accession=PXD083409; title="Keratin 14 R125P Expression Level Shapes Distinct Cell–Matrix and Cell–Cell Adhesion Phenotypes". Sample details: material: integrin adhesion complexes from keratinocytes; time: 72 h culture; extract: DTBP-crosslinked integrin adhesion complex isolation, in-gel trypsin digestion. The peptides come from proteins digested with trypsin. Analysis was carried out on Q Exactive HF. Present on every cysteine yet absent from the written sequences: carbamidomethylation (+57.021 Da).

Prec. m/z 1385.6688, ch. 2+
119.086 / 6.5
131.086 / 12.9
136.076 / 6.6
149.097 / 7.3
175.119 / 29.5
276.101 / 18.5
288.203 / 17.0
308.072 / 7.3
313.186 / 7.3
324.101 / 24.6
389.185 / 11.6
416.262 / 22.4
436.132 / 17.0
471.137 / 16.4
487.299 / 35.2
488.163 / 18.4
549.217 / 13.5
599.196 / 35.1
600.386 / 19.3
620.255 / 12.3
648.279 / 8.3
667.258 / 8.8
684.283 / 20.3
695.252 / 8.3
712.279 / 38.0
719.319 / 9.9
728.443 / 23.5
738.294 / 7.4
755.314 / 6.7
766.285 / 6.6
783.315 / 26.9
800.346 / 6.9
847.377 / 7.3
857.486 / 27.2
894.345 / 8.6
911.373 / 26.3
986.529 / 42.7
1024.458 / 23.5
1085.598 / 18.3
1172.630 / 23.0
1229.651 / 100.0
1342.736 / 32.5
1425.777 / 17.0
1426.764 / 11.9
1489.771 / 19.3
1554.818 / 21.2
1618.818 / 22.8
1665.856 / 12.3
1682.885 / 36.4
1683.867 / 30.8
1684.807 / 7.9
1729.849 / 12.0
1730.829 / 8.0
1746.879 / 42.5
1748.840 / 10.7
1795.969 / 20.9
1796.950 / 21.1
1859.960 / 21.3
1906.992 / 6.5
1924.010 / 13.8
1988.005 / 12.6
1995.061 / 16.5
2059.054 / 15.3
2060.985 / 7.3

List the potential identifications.
YCM[+15.9949]QLAQIQEM[+15.9949]IGSVEEQLAQLR (firm, 99%)

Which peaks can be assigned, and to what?
136.08: immonium Y
175.12: y1
276.10: int(M[+15.9949]Q)
288.20: y2
308.07: int(CM[+15.9949])
313.19: int(QLA)
324.10: b2
389.19: int(M[+15.9949]QL)
416.26: y3
436.13: int(CM[+15.9949]Q)
471.14: b3
487.30: y4
549.22: int(CM[+15.9949]QL)
599.20: b4
600.39: y5
648.28: b5-CH4SO
684.28: a5
695.25: b5-NH3
712.28: b5
719.32: b6-CH4SO
728.44: y6
766.29: b6-NH3
783.32: b6
847.38: b7-CH4SO
857.49: y7
894.35: b7-NH3
911.37: b7
986.53: y8
1024.46: b8
1085.60: y9
1172.63: y10
1229.65: y11
1342.74: y12
1425.78: y13-CH4SO
1489.77: y13
1554.82: y14-CH4SO
1618.82: y14
1729.85: y15-NH3
1746.88: y15
1795.97: y16-CH4SO
1859.96: y16
1924.01: y17-CH4SO
1988.01: y17
1995.06: y18-CH4SO
2059.05: y18

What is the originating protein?
Keratin, type I cytoskeletal 14 (KRT14, P02533), residues 366 to 388.